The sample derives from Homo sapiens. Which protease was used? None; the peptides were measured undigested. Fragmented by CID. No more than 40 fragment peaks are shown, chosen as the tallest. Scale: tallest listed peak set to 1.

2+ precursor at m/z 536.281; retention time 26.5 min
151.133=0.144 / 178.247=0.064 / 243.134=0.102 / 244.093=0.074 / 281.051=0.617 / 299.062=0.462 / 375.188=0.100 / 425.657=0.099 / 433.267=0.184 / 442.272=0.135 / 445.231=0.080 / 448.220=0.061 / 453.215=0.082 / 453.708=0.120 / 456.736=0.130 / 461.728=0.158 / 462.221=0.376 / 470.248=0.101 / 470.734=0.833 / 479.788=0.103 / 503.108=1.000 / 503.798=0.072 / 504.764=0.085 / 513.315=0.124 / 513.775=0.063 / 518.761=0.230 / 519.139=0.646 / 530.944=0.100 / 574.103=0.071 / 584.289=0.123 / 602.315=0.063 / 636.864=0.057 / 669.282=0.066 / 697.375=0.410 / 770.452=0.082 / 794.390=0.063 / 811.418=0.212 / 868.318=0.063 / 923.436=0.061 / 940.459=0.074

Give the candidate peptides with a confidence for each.
GRQGANINEI
Estimated probability: 99%

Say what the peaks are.
243.134 (y2-18), 375.188 (y3), 461.728 (b9-18(2+)), 462.221 (b9-17(2+)), 470.248 (b5), 470.734 (b9(2+)), 584.289 (b6), 602.315 (y5), 697.375 (b7), 794.390 (b8-17), 811.418 (b8), 923.436 (b9-17), 940.459 (b9)

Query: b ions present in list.
b5, b6, b7, b8 and b9.

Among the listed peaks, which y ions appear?
y3 and y5.

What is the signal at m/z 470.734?
At m/z 470.734: b9(2+), corresponding to the first 9 residues (GRQGANINE), charge 2+.